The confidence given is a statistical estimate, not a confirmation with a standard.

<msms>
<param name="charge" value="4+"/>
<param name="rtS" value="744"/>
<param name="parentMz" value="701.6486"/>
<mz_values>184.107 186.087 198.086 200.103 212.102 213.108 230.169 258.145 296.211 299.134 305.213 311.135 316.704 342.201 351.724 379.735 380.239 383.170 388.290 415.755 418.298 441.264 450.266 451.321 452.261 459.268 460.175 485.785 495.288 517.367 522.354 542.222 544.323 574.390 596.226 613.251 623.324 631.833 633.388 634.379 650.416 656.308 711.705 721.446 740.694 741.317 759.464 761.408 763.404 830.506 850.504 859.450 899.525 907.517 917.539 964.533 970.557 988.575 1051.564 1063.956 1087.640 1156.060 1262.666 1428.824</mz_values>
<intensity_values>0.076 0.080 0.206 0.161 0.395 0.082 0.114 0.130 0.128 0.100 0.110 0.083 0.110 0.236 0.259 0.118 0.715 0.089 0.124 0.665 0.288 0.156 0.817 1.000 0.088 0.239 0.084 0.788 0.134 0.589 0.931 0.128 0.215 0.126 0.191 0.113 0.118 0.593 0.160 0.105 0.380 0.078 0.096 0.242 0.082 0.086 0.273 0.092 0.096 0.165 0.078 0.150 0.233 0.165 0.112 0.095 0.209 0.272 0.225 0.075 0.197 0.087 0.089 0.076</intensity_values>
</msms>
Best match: [+304.2071]-LVGQGASAVLLDLPNSGGEAQAK[+304.2071]
P(correct): 99%
Modifications: a TMTpro tag on the N-terminus and a TMTpro tag on K23
Chemical formula: C110[13C]14H209N29[15N]4O39
Calculated mass: 2802.5737 Da
Cleavages seen: 18 of 22
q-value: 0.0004
From protein: 3-hydroxyacyl-CoA dehydrogenase type-2 (HSD17B10, Q99714)
Observed mass: 2802.565 Da
Residues whose order the peaks leave open: Q4-G5, L10-D12, P14-N15
Peak identities: 184.11 is int PN-CO | 186.09 is int GQ | 200.10 is int AQ | 212.10 is int PN | 258.15 is int SAV | 299.13 is int PNS | 305.21 is cleaved tag | 342.20 is int LLD | 418.30 is b(1) | 451.32 is y(1) | 517.37 is b(2) | 522.35 is y(2) | 542.22 is int PNSGGE | 574.39 is b(3) | 623.32 is y(10)-NH3++ | 631.83 is y(10)++ | 633.39 is y(3)-NH3 | 650.42 is y(3) | 721.45 is y(4) | 759.46 is b(5) | 830.51 is b(6) | 850.50 is y(5) | 899.53 is b(7)-H2O | 907.52 is y(6) | 917.54 is b(7) | 964.53 is y(7) | 970.56 is b(8)-H2O | 988.58 is b(8) | 1051.56 is y(8) | 1087.64 is b(9) | 1262.67 is y(10) | 1428.82 is b(12)

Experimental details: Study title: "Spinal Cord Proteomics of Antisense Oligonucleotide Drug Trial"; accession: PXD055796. Organism of origin: Homo sapiens. The sample: run type: fraction series; material: spinal cord tissue; extract: high-pH reversed-phase peptide fraction; fraction: 05. Protein cleavage by trypsin. How were the spectra acquired? On Orbitrap Astral, using HCD.